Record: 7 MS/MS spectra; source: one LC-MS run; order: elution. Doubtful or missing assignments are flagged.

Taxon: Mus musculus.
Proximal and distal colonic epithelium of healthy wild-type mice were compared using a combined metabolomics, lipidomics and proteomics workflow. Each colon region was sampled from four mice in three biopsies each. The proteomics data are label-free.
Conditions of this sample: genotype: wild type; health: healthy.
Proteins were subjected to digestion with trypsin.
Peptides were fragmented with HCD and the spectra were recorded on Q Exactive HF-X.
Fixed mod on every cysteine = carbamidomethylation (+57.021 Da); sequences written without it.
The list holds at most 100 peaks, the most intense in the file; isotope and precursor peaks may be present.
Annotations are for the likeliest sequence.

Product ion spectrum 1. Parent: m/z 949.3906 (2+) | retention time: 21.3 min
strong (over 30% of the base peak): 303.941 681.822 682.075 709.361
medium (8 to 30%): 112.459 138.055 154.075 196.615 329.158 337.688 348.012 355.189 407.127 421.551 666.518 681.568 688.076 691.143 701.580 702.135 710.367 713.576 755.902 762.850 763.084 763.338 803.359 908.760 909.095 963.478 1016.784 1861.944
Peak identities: none made
Peptide: not identified

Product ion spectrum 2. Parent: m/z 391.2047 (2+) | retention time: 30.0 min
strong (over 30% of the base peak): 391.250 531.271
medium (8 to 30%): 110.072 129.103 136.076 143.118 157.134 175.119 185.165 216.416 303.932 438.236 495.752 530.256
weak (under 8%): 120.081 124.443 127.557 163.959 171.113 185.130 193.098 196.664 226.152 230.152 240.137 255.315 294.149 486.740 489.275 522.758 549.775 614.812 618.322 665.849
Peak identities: none made
Peptide: unknown

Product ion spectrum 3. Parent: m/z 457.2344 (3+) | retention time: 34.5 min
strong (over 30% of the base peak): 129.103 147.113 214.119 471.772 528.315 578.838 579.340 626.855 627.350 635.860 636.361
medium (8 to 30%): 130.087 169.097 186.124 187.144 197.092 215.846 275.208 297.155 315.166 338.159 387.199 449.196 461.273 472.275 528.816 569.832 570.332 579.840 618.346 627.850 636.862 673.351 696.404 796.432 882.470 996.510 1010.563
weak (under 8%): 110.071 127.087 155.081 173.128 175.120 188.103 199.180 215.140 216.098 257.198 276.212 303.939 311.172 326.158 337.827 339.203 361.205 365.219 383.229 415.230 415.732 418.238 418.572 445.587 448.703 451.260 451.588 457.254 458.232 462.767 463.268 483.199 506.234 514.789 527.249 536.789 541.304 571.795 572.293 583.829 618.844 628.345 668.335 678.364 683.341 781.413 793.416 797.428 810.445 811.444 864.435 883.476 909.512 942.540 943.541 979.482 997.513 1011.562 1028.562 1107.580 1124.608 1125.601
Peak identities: none made
Peptide: not identified

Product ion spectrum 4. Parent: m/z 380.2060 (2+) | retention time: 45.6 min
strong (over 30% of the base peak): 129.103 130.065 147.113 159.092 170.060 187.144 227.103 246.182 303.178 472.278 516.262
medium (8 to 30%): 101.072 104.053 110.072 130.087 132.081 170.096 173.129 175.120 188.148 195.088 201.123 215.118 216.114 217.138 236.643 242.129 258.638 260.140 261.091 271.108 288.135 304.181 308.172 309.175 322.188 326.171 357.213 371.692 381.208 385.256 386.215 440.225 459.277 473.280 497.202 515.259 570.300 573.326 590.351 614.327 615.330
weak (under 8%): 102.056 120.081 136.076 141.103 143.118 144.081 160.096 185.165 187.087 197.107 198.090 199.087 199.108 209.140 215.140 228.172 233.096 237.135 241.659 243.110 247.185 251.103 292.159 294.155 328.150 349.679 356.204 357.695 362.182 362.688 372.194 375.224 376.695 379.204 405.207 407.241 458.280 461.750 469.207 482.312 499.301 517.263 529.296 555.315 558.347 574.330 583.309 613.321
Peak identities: none made
Peptide: no confident match

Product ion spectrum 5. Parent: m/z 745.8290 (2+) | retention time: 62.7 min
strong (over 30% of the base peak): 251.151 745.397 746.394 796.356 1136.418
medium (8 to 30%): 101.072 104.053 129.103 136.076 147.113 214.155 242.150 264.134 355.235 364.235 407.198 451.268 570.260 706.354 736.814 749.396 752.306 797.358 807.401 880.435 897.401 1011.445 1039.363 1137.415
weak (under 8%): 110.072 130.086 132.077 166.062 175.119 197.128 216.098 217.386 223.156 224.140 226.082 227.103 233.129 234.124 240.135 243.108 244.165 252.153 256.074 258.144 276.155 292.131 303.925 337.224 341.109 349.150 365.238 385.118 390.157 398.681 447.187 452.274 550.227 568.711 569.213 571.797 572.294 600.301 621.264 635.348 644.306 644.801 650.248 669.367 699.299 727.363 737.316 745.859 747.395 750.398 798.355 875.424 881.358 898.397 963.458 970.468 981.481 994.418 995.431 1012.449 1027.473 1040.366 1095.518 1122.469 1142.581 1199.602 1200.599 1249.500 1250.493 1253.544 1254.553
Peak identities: none made
Peptide: none found

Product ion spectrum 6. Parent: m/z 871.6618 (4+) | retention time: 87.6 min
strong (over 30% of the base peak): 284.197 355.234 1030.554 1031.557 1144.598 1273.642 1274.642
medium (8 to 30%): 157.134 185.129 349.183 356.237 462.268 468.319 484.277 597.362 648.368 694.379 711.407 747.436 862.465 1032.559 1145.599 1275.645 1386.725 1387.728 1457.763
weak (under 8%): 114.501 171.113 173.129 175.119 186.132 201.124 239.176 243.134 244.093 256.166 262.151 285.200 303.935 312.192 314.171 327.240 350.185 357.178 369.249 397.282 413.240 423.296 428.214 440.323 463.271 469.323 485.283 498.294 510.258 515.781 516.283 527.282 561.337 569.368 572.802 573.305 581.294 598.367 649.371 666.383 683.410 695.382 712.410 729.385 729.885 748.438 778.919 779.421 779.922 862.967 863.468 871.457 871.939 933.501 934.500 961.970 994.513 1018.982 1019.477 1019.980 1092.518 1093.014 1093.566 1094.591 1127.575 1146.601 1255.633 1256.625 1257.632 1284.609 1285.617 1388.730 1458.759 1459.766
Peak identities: none made
Peptide: unknown
Part of the spectrum fits: AIVAIENPADVSVISSR, charge 2, m/z 870.98; its peaks: 175.119: y1, 185.129: b2, 262.151: y2, 284.197: b3, 349.183: y3, 355.234: b4, 462.268: y4, 468.319: b5, 561.337: y5, 597.362: b6, 648.368: y6, 711.407: b7, 747.436: y7, 862.465: y8, 933.501: y9, 1030.554: y10, 1144.598: y11, 1273.642: y12, 1386.725: y13, 1457.763: y14

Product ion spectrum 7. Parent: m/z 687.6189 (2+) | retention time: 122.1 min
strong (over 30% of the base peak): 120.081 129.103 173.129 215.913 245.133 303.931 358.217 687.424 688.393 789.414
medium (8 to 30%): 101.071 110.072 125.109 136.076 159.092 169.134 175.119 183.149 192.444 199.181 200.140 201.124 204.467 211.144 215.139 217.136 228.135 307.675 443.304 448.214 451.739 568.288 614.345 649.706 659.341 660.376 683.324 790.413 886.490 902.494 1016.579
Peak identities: none made
Peptide: no reliable match